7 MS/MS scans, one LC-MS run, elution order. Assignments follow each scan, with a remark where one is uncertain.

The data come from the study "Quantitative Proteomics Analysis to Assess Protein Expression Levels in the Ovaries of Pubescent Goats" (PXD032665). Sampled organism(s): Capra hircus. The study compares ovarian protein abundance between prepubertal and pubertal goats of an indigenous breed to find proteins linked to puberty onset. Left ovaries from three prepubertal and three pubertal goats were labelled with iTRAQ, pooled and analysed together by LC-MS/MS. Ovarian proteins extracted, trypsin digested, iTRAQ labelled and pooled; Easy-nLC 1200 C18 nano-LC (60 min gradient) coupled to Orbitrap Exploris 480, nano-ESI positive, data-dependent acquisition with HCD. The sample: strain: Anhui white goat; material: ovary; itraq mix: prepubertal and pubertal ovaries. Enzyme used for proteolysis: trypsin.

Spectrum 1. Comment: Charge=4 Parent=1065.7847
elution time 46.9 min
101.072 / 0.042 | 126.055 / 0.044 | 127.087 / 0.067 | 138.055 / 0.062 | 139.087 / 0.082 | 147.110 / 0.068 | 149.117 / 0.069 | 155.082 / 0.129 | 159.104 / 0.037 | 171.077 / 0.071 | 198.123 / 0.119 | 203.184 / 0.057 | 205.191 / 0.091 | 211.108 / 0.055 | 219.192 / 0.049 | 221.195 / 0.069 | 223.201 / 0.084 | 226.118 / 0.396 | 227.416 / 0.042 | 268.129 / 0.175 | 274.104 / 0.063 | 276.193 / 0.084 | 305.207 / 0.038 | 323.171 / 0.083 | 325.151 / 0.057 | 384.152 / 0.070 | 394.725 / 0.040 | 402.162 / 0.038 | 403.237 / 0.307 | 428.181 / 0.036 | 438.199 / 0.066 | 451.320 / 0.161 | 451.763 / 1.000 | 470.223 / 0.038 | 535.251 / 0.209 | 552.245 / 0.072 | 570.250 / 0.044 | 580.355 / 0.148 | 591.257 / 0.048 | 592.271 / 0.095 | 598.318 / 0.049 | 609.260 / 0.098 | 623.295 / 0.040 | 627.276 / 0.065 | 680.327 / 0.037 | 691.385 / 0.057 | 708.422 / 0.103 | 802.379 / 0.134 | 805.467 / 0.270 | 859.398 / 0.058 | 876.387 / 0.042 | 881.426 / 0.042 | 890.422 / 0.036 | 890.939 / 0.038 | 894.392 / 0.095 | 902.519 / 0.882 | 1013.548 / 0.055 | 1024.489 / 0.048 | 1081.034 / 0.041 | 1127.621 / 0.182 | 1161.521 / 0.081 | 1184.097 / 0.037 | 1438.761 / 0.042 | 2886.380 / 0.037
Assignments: none made
Sequences that fit: none found

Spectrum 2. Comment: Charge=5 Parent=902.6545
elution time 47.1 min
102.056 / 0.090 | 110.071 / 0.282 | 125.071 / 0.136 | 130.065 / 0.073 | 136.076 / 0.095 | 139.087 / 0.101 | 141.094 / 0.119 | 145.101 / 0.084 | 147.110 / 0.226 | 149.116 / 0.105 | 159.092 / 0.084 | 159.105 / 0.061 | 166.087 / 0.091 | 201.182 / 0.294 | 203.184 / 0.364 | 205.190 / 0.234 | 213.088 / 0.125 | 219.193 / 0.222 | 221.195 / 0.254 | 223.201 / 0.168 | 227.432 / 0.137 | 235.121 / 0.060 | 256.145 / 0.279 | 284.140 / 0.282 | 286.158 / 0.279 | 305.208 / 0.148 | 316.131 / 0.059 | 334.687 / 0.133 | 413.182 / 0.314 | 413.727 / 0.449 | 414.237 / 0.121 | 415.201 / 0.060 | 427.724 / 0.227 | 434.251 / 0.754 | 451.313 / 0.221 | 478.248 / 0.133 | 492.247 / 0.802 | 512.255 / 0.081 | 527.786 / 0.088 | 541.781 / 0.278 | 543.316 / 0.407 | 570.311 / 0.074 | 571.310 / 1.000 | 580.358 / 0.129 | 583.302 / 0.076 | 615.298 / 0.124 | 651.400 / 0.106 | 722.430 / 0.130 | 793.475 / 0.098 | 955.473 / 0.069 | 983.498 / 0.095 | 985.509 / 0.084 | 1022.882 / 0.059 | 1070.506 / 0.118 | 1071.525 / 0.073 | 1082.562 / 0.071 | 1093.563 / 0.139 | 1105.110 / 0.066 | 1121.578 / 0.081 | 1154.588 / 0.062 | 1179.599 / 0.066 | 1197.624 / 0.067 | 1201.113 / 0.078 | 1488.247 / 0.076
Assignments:
| m/z | ion |
|---|---|
| 451.31 | y1 |
| 580.36 | y2 |
| 651.40 | y3 |
| 722.43 | y4 |
| 793.48 | y5 |
| 1179.60 | y8 |
| 1105.11 | y14²⁺ |
| 1022.88 | y20³⁺ |
| 1093.56 | y22³⁺ |
| 434.25 | b1 |
| 571.31 | b2 |
| 286.16 | b2²⁺ |
| 334.69 | b3²⁺ |
| 427.72 | b4²⁺ |
| 983.50 | b5 |
| 492.25 | b5²⁺ |
| 1082.56 | b6 |
| 541.78 | b6²⁺ |
| 615.30 | b7²⁺ |
| 543.32 | a2 |
| 213.09 | internal PD |
| 256.15 | internal PW-CO |
| 284.14 | internal PW |
| 316.13 | internal WE |
| 413.18 | internal PWE |
| 102.06 | imm E |
| 110.07 | imm H |
| 136.08 | imm Y |
| 159.09 | imm W |
Sequences that fit:
1. [iTRAQ8plex]-EHPWEVM[Oxidation]PDLYFYRDPEEIEK[iTRAQ8plex]EEQAAAEK[iTRAQ8plex] isolated at M+2 (confidence 90%)

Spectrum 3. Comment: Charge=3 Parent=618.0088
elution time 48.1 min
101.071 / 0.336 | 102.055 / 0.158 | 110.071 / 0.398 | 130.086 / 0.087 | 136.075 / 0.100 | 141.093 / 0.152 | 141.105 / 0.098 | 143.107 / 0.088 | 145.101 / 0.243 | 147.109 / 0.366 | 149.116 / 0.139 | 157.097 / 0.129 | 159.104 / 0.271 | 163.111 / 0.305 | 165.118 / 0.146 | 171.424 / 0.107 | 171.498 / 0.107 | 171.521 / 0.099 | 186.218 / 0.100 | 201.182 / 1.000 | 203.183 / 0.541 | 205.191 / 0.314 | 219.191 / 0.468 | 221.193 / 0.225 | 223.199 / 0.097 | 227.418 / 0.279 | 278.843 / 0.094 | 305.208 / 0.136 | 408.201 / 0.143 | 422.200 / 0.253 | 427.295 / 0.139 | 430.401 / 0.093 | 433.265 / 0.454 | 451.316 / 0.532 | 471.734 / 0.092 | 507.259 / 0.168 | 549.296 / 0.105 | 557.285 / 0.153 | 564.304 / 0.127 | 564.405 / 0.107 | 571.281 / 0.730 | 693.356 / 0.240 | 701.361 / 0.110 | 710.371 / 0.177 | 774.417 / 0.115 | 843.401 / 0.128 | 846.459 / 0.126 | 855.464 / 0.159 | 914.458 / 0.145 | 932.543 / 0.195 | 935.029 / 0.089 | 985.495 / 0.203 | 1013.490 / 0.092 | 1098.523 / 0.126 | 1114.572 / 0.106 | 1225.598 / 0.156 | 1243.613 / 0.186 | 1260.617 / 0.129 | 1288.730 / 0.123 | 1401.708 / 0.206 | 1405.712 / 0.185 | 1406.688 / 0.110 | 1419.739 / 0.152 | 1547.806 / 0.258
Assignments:
| m/z | ion |
|---|---|
| 451.32 | y1 |
| 564.41 | y2 |
| 1288.73 | y8 |
| 1419.74 | y9 |
| 710.37 | y9²⁺ |
| 433.27 | b1 |
| 564.30 | b2 |
| 843.40 | b4 |
| 1013.49 | b6 |
| 1401.71 | b9 |
| 701.36 | y9-H2O²⁺ |
| 985.50 | a6 |
| 101.07 | imm Q |
| 305.21 | cleaved tag |
Sequences that fit:
1. [iTRAQ8plex]-QMEQVAQFLK[iTRAQ8plex], carrying a sodium ion in place of a proton (+21.982 Da) at an undetermined site (confidence 90%)

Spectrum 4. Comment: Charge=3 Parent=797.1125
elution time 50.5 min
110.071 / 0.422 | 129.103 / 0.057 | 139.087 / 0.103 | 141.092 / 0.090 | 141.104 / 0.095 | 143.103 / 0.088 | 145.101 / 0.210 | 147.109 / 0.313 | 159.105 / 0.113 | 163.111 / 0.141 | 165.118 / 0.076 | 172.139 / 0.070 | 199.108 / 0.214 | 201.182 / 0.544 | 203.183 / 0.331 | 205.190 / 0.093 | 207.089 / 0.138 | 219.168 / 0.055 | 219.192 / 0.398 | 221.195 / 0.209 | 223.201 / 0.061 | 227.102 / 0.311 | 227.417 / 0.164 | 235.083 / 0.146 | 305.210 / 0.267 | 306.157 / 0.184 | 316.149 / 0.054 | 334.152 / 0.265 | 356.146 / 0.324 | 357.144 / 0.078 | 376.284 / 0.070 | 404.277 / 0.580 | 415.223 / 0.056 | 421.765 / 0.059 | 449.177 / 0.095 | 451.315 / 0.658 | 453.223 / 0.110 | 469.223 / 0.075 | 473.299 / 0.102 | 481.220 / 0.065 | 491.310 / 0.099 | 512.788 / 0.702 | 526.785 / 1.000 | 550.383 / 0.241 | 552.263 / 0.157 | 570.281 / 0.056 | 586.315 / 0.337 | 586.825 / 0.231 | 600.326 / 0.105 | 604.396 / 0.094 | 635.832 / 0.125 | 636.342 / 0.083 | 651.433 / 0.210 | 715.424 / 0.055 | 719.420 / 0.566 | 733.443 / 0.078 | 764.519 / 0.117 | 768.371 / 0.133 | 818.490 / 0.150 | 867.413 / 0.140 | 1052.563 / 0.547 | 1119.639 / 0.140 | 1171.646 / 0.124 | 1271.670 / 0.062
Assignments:
| m/z | ion |
|---|---|
| 451.32 | y1 |
| 550.38 | y2 |
| 651.43 | y3 |
| 764.52 | y4 |
| 1119.64 | y7 |
| 404.28 | b1 |
| 491.31 | b2 |
| 604.40 | b3 |
| 719.42 | b4 |
| 818.49 | b5 |
| 1052.56 | b7 |
| 526.79 | b7²⁺ |
| 600.33 | b8²⁺ |
| 635.83 | b9²⁺ |
| 473.30 | b2-H2O |
| 376.28 | a1 |
| 199.11 | internal PE-CO |
| 207.09 | internal N[Ammonia-loss]H-CO |
| 227.10 | internal PE |
| 235.08 | internal N[Ammonia-loss]H |
| 316.15 | internal SLD |
| 334.15 | internal VN[Ammonia-loss]H |
| 356.15 | internal PEE |
| 449.18 | internal DVN[Ammonia-loss]H |
| 453.22 | internal HFAP |
| 469.22 | internal PEEL |
| 481.22 | internal VN[Ammonia-loss]HF |
| 110.07 | imm H |
| 305.21 | cleaved tag |
Sequences that fit:
1. [iTRAQ8plex]-VSLDVN[Ammonia-loss]HFAPEELTVK[iTRAQ8plex] (confidence 75%)

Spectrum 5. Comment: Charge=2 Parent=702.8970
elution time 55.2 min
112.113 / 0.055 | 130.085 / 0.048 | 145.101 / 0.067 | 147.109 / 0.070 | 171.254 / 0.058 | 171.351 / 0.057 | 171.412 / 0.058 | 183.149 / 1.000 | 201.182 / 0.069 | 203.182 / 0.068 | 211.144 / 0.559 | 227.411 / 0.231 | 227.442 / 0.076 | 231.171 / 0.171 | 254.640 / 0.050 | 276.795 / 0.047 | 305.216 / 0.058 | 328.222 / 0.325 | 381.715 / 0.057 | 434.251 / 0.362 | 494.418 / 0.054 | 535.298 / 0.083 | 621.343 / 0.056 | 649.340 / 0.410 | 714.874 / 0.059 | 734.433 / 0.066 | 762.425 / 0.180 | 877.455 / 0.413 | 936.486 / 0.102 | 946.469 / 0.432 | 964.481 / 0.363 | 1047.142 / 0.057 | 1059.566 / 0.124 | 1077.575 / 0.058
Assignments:
| m/z | ion |
|---|---|
| 231.17 | y2 |
| 328.22 | y3 |
| 434.25 | b1 |
| 535.30 | b2 |
| 649.34 | b3 |
| 762.43 | b4 |
| 877.46 | b5 |
| 964.48 | b6 |
| 1077.58 | b7 |
| 946.47 | b6-H2O |
| 1059.57 | b7-H2O |
| 621.34 | a3 |
| 734.43 | a4 |
| 936.49 | a6 |
| 183.15 | internal LP-CO |
| 211.14 | internal LP |
Sequences that fit:
1. [iTRAQ8plex]-ETNLDSLPLV (confidence 99%)

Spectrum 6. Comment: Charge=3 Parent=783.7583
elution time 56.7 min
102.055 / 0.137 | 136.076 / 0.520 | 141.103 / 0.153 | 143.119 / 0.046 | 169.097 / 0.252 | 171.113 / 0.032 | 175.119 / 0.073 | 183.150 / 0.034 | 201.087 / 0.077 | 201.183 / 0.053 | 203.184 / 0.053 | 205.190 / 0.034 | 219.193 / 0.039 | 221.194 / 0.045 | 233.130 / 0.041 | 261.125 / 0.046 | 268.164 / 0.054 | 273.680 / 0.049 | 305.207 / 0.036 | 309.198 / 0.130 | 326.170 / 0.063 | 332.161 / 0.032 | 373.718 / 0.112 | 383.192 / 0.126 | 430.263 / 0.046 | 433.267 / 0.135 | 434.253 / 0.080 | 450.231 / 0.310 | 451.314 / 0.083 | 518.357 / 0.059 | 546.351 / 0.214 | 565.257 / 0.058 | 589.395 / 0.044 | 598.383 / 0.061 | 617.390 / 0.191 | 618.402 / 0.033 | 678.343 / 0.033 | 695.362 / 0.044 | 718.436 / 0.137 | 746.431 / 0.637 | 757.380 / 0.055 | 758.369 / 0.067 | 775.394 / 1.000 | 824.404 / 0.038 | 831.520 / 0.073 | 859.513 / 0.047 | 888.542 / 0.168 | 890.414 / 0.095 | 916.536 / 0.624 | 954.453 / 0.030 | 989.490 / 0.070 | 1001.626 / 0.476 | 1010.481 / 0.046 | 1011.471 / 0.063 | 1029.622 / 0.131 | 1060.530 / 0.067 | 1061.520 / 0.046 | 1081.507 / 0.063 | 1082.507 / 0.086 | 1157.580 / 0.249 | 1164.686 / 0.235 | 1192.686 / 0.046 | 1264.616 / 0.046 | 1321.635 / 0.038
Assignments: none made
Sequences that fit: no peptide assigned

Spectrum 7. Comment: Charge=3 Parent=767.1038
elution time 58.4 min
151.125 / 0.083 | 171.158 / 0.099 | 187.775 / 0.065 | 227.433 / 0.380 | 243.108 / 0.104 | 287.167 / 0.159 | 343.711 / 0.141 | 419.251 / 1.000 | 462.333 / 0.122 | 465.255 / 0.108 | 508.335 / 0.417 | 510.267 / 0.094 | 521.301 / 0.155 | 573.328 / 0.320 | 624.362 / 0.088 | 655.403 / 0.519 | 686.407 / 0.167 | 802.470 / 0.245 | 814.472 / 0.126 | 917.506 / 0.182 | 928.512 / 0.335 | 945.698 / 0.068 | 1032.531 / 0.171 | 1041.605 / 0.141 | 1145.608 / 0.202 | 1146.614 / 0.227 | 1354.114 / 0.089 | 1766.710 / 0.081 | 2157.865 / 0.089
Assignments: none made
Sequences that fit: no confident match